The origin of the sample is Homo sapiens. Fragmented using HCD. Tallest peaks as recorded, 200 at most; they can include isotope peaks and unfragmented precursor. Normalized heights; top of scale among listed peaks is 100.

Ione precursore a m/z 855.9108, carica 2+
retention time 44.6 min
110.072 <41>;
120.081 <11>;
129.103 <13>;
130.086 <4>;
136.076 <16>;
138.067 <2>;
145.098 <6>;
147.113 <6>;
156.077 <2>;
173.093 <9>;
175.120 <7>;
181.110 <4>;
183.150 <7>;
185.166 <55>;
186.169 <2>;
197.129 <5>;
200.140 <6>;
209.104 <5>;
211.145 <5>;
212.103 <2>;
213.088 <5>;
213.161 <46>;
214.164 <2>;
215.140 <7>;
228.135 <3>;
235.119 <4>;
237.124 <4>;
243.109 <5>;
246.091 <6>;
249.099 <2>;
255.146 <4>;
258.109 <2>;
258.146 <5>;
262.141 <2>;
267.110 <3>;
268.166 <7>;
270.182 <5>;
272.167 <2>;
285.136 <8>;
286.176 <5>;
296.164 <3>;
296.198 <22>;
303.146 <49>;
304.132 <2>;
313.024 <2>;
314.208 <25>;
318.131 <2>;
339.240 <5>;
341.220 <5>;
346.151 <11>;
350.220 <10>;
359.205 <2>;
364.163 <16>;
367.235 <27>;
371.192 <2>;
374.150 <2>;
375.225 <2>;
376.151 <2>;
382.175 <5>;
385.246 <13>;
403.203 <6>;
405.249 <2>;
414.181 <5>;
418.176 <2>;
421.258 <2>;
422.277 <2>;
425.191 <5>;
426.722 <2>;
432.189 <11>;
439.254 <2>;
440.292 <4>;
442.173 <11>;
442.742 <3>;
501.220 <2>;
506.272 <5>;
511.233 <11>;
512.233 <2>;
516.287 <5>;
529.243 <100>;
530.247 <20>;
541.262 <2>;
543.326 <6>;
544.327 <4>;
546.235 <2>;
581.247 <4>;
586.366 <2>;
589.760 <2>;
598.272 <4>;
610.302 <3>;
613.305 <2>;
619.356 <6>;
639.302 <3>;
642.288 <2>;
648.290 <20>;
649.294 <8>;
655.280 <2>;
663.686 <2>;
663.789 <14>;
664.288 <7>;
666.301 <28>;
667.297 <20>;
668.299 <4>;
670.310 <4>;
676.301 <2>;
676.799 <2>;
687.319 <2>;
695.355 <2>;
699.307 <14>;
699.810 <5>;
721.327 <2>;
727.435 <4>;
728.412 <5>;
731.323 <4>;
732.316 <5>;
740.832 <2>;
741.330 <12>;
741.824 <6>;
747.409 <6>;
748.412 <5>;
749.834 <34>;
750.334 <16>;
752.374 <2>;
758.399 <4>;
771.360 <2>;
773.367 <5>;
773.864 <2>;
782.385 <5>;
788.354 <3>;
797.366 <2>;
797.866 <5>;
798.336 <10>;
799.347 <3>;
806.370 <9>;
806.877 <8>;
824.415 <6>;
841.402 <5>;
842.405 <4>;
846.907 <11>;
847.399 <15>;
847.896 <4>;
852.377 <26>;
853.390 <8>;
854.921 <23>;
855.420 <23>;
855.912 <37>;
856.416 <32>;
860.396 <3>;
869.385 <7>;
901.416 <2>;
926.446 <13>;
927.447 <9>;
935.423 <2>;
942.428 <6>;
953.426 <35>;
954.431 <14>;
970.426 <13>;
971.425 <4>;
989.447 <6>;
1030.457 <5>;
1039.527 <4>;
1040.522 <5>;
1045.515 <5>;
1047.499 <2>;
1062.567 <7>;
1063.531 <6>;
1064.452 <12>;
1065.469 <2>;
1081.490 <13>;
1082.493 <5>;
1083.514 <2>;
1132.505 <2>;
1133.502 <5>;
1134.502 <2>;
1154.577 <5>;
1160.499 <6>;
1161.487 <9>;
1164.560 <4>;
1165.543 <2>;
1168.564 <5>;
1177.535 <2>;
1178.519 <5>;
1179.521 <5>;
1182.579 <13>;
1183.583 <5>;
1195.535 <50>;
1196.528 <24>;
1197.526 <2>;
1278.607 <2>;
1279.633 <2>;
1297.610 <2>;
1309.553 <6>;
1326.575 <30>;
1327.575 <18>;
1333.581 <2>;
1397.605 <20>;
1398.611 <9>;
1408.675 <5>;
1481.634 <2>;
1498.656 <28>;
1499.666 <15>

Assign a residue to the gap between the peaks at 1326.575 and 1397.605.
Gap: 71.030 | Match: alanine (A) | Residue mass: 71.037

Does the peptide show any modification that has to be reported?
No, none to report.

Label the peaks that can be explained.
303.146 y2
432.189 y3
529.243 y4
666.301 y5
852.377 y6
953.426 y7
1081.490 y8
1195.535 y9
598.272 y9^2
1326.575 y10
663.789 y10^2
1397.605 y11
699.307 y11^2
1498.656 y12
749.834 y12^2
806.370 y13^2
213.161 b2
314.208 b3
385.246 b4
516.287 b5
758.399 b7
1045.515 b9
1182.579 b10
1279.633 b11
1408.675 b12
773.367 b13^2
285.136 y2-H2O
414.181 y3-H2O
511.233 y4-H2O
648.290 y5-H2O
935.423 y7-H2O
1064.452 y8-NH3
1177.535 y9-H2O
1178.519 y9-NH3
589.760 y9-NH3^2
1309.553 y10-NH3
655.280 y10-NH3^2
1481.634 y12-NH3
740.832 y12-H2O^2
797.366 y13-H2O^2
797.866 y13-NH3^2
296.198 b3-H2O
367.235 b4-H2O
613.305 b6-NH3
1164.560 b10-H2O
1165.543 b10-NH3
185.166 a2
1154.577 a10
846.907 parent-H2O^2
847.399 parent-NH3^2
855.912 parent^2
145.098 int(TA-CO)
173.093 int(TA)
197.129 int(LT-H2O)
215.140 int(LT)
235.119 int(HP)
243.109 int(NQ)
246.091 int(MN)
249.099 int(EH-H2O)
267.110 int(EH)
268.166 int(LTA-H2O)
286.176 int(LTA)
304.132 int(TAM)
346.151 int(HPE-H2O)
364.163 int(HPE)
374.150 int(MNQ)
418.176 int(TAMN)
425.191 int(TWH)
501.220 int(HPEH)
110.072 imm. H
120.081 imm. F
186.169 a2 13C
214.164 b2 13C
512.233 y4-H2O 13C
530.247 y4 13C
649.294 y5-H2O 13C
664.288 y10^2 13C
699.810 y11^2 13C
750.334 y12^2 13C
773.864 b13^2 13C
806.877 y13^2 13C
847.896 parent-NH3^2 13C
856.416 parent^2 13C
954.431 y7 13C
1082.493 y8 13C
1179.521 y9-NH3 13C
1183.583 b10 13C
1196.528 y9 13C
1197.526 y9 13C2
1327.575 y10 13C
1398.611 y11 13C
1499.666 y12 13C

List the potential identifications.
  VLTAMNQTWHPEHF	99%

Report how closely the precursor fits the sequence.
The error is +5.0 ppm relative to the theoretical m/z of 855.9065.

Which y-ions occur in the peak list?
y2, y3, y4, y5, y6, y7, y8, y9, y10, y11, y12 and y13.

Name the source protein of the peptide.
Leupaxin (LPXN, O60711), residues 222 to 235.

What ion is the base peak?
The peak at m/z 529.243 is assigned to y4, which represents the last 4 residues (PEHF), charge 1+.